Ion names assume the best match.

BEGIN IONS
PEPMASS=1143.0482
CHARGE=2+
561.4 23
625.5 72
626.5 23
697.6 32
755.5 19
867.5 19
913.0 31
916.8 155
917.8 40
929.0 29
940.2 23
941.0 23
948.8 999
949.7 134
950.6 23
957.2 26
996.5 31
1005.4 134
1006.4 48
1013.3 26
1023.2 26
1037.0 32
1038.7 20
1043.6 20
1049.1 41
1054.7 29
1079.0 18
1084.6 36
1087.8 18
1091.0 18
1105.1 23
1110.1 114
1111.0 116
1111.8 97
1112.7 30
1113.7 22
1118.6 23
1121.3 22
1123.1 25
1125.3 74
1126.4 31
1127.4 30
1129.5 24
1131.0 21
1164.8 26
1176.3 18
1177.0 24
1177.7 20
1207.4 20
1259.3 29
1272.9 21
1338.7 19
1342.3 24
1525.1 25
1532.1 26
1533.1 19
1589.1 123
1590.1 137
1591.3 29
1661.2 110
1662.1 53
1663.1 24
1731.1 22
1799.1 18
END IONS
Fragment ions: 625.5: y5 | 1589.1: y13 | 948.8: y16^2 +PPL | 1005.4: y17^2 +L | 697.6: b6 | 1532.1: b13 | 1661.2: b14 +E | 626.5: y5 13C | 1533.1: b13 13C | 1590.1: y13 13C | 1662.1: b14 13C
Top hit: FELPPLPYEM[+15.9949]NALEPFM[+15.9949]SK
Posterior probability: 0.90
Calculated monoisotopic mass: 2284.0796 Da | Mass error: +1.0 ppm | Bond coverage: 5 of 18 | Neutral mass: 2284.082 Da | Residues the ladder does not order: F1-E2, P4-L6, P7-L13, P15-K19

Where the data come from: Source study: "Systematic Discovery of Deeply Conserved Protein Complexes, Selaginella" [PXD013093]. The sample was taken from Selaginella moellendorffii. Sample conditions: run type: fraction series; material: green tissue; extract: native protein extract, size exclusion chromatography; fraction: SEC fraction 30. Enzyme used for proteolysis: trypsin. Analysis was carried out on Orbitrap Fusion Lumos. Expect fragment mass errors of up to 0.5 m/z.